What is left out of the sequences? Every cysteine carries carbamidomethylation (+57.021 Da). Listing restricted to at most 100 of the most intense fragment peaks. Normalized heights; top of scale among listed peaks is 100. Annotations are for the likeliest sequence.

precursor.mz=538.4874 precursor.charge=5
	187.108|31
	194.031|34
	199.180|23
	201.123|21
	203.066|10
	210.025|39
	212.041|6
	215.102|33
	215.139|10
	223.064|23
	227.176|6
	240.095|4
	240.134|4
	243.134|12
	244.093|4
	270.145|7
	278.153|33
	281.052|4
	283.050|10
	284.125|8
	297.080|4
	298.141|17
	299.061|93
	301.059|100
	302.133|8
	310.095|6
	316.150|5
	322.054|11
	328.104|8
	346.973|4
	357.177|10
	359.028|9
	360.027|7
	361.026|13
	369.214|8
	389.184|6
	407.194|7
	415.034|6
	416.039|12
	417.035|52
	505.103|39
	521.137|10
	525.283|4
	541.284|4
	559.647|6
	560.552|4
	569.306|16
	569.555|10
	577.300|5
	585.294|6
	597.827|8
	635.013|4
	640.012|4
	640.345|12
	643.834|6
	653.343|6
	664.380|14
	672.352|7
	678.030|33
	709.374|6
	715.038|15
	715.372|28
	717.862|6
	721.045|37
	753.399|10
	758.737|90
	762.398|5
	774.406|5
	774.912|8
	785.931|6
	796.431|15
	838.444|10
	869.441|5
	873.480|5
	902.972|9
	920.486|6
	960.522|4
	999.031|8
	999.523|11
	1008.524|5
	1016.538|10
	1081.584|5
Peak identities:
y19^3+	758.737
y18^3+	721.045
b2	215.102
y2	278.153
y17^3+	678.030
a2	187.108
int. DSL-18	298.141
y20^3+	796.431
y17^2+	1016.538
y14^2+	838.444
int. LEN	357.177
y15^2+	902.972
b3-18	284.125
b3	302.133
y13^2+ isotope	774.912
y3	407.194
y3-18	389.184
y12^2+	717.862
y8	920.486
y11^2+	653.343
y13^2+	774.406
int. DSL	316.150
y5	577.300
y16^3+	640.012
Peptide: VDSLLENLEKIEKEQSKQAVEMK, 99%
Calculated monoisotopic mass: 2687.4051 Da | Precursor mass error: -1.7 ppm | Explained intensity: 33% | Backbone bonds with an ion: 15 of 22 | From protein: Heterogeneous nuclear ribonucleoproteins C1/C2 (HNRNPC, P07910) | Location: 207-229 | Measured neutral mass: 2687.401 Da | Order not shown by the fragments: V1-D2, K13-Q15, S16-Q18, A19-V20, M22-K23

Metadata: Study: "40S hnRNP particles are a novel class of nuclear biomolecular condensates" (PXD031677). The sample originates from Homo sapiens. Digestion was done with trypsin.